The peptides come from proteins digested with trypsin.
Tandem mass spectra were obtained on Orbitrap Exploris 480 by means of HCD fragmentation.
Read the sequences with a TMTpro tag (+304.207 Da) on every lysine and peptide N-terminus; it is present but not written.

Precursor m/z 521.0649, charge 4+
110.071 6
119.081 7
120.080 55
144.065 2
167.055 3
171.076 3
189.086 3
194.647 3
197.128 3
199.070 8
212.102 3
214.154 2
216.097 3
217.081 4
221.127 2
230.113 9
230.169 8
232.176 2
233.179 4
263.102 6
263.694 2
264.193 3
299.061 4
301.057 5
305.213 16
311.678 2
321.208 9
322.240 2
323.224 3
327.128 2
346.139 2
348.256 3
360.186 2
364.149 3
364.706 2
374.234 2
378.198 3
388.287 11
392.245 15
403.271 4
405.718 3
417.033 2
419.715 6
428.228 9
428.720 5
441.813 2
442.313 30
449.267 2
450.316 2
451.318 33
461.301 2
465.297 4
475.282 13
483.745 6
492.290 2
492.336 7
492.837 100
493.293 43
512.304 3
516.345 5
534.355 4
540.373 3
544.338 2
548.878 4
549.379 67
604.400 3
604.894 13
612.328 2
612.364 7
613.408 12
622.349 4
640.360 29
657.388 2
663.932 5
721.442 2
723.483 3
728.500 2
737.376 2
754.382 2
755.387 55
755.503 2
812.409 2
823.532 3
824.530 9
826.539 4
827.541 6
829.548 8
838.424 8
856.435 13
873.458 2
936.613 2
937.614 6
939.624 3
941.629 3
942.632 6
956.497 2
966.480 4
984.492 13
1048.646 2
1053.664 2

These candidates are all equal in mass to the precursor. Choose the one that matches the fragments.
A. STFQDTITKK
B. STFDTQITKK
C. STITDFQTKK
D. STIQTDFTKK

Chosen: B (STFDTQITKK). Number of matched b and y ions: 9 for A, 13 for B, 5 for C and 5 for D.

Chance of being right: 0.99
Fragment matches:
120.080	imm. F
189.086	internal DT-CO
199.070	internal DT-H2O
212.102	internal TQ-H2O
217.081	internal DT
230.113	internal TQ
263.102	internal FD
305.213	intact tag
346.139	internal TFD-H2O
364.149	internal TFD
392.245	b1
442.313	y2^2+
451.318	y1
465.297	a2
475.282	b2-H2O
492.837	y3^2+
493.293	b2
516.345	internal TK-H2O
534.355	internal TK
540.373	y4-H2O^2+
549.379	y4^2+
604.400	y5-H2O^2+
604.894	y5-NH3^2+
612.364	a3
613.408	y5^2+
622.349	b3-H2O
640.360	b3
663.932	y6^2+
721.442	y7^2+
737.376	b4-H2O
755.387	b4
838.424	b5-H2O
856.435	b5
956.497	a6
966.480	b6-H2O
984.492	b6